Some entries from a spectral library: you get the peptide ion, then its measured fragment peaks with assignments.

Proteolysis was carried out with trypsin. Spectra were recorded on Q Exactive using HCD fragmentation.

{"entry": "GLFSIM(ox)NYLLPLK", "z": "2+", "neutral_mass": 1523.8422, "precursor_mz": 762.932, "mz_values": [120.08, 129.10, 130.09, 143.12, 147.11, 159.09, 171.11, 173.13, 175.12, 183.11, 183.15, 201.12, 211.11, 211.14, 221.13, 229.12, 231.11, 245.13, 249.12, 260.20, 300.13, 304.16, 318.14, 357.25, 358.17, 387.20, 459.22, 470.33, 510.23, 528.24, 644.34, 661.37, 830.42, 847.44, 887.49, 960.53, 1007.56, 1047.56, 1148.61, 1295.68], "intensity_values": [10000, 799, 799, 1349, 1691, 1116, 863, 782, 2372, 1555, 884, 5542, 921, 697, 1035, 3418, 765, 772, 1335, 732, 798, 798, 1129, 4395, 832, 800, 811, 1084, 1339, 949, 1093, 9556, 688, 6665, 666, 2590, 645, 3552, 2593, 1703], "ann": ["immonium F", "y1-H2O", "y1-NH3", "a2", "y1", "", "b2", "", "", "", "", "", "", "", "", "", "", "", "", "y2", "", "", "", "y3", "", "b4-H2O", "", "y4", "", "", "", "", "", "", "", "", "y8", "", "", ""]}
ID confidence: high

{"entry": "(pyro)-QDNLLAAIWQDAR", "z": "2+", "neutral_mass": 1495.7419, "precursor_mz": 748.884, "mz_values": [112.69, 120.08, 159.12, 207.86, 207.91, 207.93, 212.36, 237.58, 246.16, 253.17, 279.13, 301.86, 318.77, 341.11, 426.20, 454.19, 478.62, 675.32, 859.44, 901.18, 930.47, 1043.55], "intensity_values": [2800, 3083, 2417, 2190, 4153, 4592, 2334, 2106, 3242, 2771, 4519, 3157, 2615, 10000, 6172, 6675, 2485, 3452, 3044, 3167, 8086, 4712], "ann": ["", "", "", "", "", "", "", "", "y2", "", "", "", "", "b3", "a4", "b4", "", "y5", "y7", "", "y8", "y9"]}
ID confidence: fairly high

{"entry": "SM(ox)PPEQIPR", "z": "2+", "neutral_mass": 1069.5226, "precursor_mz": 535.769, "mz_values": [110.07, 129.10, 130.09, 136.04, 147.11, 149.04, 154.05, 167.06, 175.09, 175.12, 185.06, 185.13, 200.04, 213.05, 215.14, 218.05, 223.06, 230.08, 235.07, 239.09, 275.17, 281.05, 299.06, 304.13, 305.16, 306.16, 344.98, 359.03, 370.21, 376.22, 414.23, 415.04, 418.73, 503.10, 513.32, 539.28, 739.41, 741.35, 836.46, 842.41], "intensity_values": [250, 764, 499, 477, 780, 675, 1382, 2389, 601, 894, 471, 284, 289, 242, 359, 240, 555, 522, 329, 873, 640, 785, 10000, 266, 555, 654, 1234, 1400, 612, 859, 267, 2754, 1681, 269, 244, 1251, 783, 570, 2139, 404], "ann": ["", "", "", "", "", "", "", "", "", "y1", "", "", "", "", "", "", "", "", "b2", "", "", "", "", "a3", "", "", "", "", "y6(2+)", "", "", "", "y7(2+)", "", "y4", "", "y6", "", "y7", ""]}
ID confidence: high

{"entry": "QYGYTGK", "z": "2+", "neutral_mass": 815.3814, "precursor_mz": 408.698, "mz_values": [129.10, 130.09, 132.08, 136.08, 147.11, 175.12, 186.12, 187.07, 193.10, 199.18, 202.09, 204.13, 218.15, 226.08, 227.17, 243.11, 246.12, 247.11, 258.11, 274.12, 275.10, 305.18, 329.18, 331.14, 347.19, 355.12, 356.19, 372.15, 399.69, 430.28, 443.18, 457.24, 458.22, 466.21, 475.25, 485.23, 525.27, 572.27, 589.29, 702.38], "intensity_values": [4663, 2646, 690, 6538, 3474, 1753, 853, 854, 1421, 8491, 680, 3049, 2681, 1063, 1525, 3088, 1946, 4653, 1111, 940, 874, 3508, 1896, 675, 1322, 807, 744, 3049, 1558, 1460, 1058, 972, 1295, 845, 1302, 882, 3213, 2086, 10000, 7183], "ann": ["y1-H2O", "y1-NH3", "", "immonium Y", "y1", "", "y2-H2O", "", "", "", "", "y2", "", "", "", "", "", "", "", "b2-H2O", "b2-NH3", "y3", "", "b3-H2O", "", "", "", "", "precursor-H2O(2+)", "", "", "", "", "", "", "", "y5", "", "", ""]}
ID confidence: high